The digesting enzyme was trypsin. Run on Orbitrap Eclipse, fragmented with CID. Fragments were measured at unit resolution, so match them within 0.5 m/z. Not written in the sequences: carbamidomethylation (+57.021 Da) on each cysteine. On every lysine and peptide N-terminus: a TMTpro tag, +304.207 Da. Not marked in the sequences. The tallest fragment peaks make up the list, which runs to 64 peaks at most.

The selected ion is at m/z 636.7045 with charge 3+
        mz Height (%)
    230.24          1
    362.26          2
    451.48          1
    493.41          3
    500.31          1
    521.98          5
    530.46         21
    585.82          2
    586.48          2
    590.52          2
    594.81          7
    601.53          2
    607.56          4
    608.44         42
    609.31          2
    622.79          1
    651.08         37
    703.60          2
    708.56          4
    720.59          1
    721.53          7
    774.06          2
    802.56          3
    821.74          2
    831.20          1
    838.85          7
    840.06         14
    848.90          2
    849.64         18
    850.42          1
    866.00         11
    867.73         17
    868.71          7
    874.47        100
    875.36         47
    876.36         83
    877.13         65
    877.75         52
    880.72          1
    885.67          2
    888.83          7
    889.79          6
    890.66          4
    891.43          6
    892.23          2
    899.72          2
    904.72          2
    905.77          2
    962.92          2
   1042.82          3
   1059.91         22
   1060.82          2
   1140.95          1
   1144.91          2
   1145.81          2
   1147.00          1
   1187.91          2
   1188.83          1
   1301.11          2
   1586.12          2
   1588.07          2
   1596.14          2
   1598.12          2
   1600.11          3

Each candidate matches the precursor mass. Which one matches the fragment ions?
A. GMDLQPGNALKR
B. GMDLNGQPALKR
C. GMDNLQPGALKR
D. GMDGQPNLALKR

Choice A (GMDLQPGNALKR). b and y ion matches: 18 for A, 16 for B, 13 for C and 14 for D.

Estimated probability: 99%
Interpreted peaks:
* 607.56 = y2+
* 905.77 = y5+
* 1059.91 = y7+
* 530.46 = y7++
* 651.08 = y9++
* 708.56 = y10++
* 774.06 = y11++
* 493.41 = b2+
* 608.44 = b3+
* 721.53 = b4+
* 849.64 = b5+
* 867.73 = b11++
* 888.83 = y5-NH3+
* 1042.82 = y7-NH3+
* 609.31 = b3+ isotope
* 1060.82 = y7+ isotope